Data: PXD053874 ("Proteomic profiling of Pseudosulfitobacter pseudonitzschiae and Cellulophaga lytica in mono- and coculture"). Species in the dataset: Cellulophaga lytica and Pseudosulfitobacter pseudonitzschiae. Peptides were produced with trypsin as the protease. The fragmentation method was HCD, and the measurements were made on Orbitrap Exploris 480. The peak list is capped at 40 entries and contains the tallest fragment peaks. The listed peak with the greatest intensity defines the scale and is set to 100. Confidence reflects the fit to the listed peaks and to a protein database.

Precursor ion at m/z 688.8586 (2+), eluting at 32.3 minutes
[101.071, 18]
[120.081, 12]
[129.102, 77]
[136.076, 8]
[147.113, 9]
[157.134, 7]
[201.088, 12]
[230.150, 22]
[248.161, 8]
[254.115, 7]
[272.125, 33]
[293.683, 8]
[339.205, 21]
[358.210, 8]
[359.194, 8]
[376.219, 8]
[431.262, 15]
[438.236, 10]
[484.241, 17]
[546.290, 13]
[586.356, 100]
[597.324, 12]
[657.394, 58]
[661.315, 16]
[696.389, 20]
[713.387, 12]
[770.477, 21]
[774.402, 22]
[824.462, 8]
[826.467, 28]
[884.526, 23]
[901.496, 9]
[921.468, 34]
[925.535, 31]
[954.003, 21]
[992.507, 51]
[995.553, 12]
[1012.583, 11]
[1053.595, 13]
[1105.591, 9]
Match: EAAIAFLDN[Deamidated]GGAVK (near certain, 99%)
Mods: deamidation on N9
Precursor mass error: +3.1 ppm
Intensity explained: 38%
Bond coverage: 9 of 13
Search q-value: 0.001
Protein match: Biopolymer transport protein ExbD/TolR (Celly_1828, F0RC17)
Protein's organism: Cellulophaga lytica
Fragment ions: imm(F) (120.081), y1-H2O (129.102), y1 (147.113), b2 (201.088), b3-H2O (254.115), b3 (272.125), y5 (431.262), b5-H2O (438.236), y6 (546.290), y7 (661.315), y8 (774.402), y9 (921.468), y10 (992.507), y11 (1105.591)